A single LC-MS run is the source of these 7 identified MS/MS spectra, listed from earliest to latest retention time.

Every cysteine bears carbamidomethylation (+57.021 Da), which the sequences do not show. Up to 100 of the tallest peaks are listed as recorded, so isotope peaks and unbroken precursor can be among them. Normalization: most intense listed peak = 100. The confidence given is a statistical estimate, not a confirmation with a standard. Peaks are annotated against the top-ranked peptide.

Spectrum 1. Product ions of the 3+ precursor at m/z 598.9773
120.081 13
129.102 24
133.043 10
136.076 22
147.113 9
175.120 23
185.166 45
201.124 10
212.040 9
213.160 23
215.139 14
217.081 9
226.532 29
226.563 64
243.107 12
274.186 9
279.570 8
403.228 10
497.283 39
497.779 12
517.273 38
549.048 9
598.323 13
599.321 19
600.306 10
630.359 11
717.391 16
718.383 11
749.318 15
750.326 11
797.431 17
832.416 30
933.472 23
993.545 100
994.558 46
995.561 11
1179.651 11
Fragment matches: 993.545 (y9) | 185.166 (a2) | 497.283 (y9^2+) | 213.160 (b2) | 175.120 (y1) | 797.431 (y7) | 1179.651 (y11) | 133.043 (imm C(cam))
First choice: VLEGGCSVPVGVHSELR (prob. 90%)
PTMs: only the fixed ones; Theoretical neutral mass: 1793.9094 Da

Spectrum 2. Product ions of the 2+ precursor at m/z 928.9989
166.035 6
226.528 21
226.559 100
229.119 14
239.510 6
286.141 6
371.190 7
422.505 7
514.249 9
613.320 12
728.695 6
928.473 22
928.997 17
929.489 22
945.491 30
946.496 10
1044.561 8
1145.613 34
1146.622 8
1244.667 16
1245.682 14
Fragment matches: 1145.613 (y10) | 945.491 (y8) | 928.997 (precursor^2+) | 1244.667 (y11) | 229.119 (b2) | 613.320 (b6) | 946.496 (y8 isotope) | 514.249 (b5) | 1044.561 (y9) | 1146.622 (y10 isotope) | 371.190 (int(GDVV)) | 286.141 (int(LGD))
First choice: VELGDVVTVGQCRPLSK (prob. 90%)
PTMs: only the fixed ones; Theoretical neutral mass: 1855.9826 Da

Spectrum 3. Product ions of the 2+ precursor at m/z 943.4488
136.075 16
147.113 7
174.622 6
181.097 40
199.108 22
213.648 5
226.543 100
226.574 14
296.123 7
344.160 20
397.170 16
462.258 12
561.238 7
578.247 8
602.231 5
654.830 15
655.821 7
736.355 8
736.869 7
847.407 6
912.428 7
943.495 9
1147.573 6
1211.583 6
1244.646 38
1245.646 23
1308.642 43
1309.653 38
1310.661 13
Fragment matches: 1308.642 (y12) | 1309.653 (y12 isotope) | 1244.646 (y12-CH4SO) | 1245.646 (y12-CH4SO isotope) | 397.170 (b4-H2O) | 136.075 (imm Y) | 654.830 (y12^2+) | 1310.661 (y12 2nd isotope) | 462.258 (y4) | 736.355 (y13^2+) | 578.247 (b5) | 147.113 (y1) | 296.123 (b3-H2O) | 1211.583 (y11)
First choice: TDPTYPAGFM[Oxidation]DVISVEK (prob. 90%)
PTMs: oxidation on M10; Theoretical neutral mass: 1884.8815 Da

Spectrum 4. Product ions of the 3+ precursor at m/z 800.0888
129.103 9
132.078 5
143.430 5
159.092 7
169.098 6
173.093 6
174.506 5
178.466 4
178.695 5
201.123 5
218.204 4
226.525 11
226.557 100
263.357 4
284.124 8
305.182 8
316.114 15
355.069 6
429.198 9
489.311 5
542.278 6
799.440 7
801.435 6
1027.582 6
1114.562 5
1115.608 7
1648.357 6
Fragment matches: 316.114 (b3) | 429.198 (b4) | 129.103 (y1-H2O) | 305.182 (y3) | 159.092 (imm W) | 1027.582 (y10) | 173.093 (a2) | 542.278 (b5) | 201.123 (y4-NH3^2+) | 489.311 (y5)
First choice: AEDILPTVTWGTSPQDVVAITGK (prob. 90%)
PTMs: none; Theoretical neutral mass: 2397.2428 Da

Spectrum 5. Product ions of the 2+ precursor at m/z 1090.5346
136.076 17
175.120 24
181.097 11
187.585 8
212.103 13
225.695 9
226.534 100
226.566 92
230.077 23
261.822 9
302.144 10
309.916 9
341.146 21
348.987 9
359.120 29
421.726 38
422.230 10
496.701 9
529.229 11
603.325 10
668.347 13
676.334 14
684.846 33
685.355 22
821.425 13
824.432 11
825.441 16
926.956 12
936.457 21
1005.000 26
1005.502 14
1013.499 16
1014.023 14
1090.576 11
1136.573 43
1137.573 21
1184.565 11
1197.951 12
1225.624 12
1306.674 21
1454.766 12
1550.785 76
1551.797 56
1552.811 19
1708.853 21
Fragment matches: 1550.785 (y14) | 1551.797 (y14 isotope) | 1136.573 (y10) | 359.120 (b3) | 175.120 (y1) | 230.077 (b2) | 1708.853 (y16) | 1137.573 (y10 isotope) | 1306.674 (y12) | 936.457 (y8) | 1552.811 (y14 2nd isotope) | 821.425 (y7) | 529.229 (b5) | 603.325 (y5)
First choice: NDELGTPFGITVDFASVQNR (prob. 99%)
PTMs: none; Theoretical neutral mass: 2179.0546 Da

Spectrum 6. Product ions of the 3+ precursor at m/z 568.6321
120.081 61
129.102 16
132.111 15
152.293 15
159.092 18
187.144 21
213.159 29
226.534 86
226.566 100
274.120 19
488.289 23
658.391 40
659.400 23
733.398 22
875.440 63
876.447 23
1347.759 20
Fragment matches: 875.440 (y8) | 658.391 (y6) | 659.400 (y6 isotope) | 488.289 (y4) | 876.447 (y8 isotope) | 274.120 (b2)
First choice: LCLIDTIGCGLEALR (prob. 90%)
PTMs: only the fixed ones; Theoretical neutral mass: 1702.8746 Da

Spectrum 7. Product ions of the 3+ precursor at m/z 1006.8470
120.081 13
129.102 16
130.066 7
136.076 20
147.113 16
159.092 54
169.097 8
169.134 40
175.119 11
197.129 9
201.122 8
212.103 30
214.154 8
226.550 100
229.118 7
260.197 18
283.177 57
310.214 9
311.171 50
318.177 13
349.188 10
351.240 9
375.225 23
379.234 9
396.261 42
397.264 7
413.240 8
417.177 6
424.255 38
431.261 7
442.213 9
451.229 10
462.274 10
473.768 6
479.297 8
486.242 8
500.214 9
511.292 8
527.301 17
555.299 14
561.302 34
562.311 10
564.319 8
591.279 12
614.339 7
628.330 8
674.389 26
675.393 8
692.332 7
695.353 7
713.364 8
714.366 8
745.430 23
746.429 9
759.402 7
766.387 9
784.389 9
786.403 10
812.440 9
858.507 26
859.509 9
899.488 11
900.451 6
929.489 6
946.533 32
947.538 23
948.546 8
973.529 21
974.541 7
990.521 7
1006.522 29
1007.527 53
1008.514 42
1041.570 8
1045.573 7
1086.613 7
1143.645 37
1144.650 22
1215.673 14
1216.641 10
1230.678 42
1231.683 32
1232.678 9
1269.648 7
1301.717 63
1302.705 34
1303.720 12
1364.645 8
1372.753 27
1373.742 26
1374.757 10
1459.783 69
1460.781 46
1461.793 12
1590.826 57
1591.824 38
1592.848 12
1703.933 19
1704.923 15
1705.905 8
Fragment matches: 159.092 (imm W) | 561.302 (y5-NH3) | 946.533 (y9) | 674.389 (y6-NH3) | 947.538 (y9 isotope) | 136.076 (imm Y) | 147.113 (y1) | 129.102 (y1-H2O) | 120.081 (imm F) | 318.177 (y3) | 562.311 (y5-NH3 isotope) | 500.214 (b4-H2O) | 948.546 (y9 2nd isotope) | 675.393 (y6-NH3 isotope) | 431.261 (y4) | 1045.573 (y20^2+) | 417.177 (b3) | 473.768 (y9^2+)
First choice: [Acetyl]-STWTYTFNTAPFKGTVEVPTGLFINGK (prob. 90%)
PTMs: acetylation on the N-terminus; Theoretical neutral mass: 3017.5175 Da

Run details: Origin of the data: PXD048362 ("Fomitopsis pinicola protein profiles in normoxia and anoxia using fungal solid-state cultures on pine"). Sample origin: Fomitopsis pinicola. Protein digestion was performed with trypsin. Mass spectrometer: Orbitrap Exploris 480.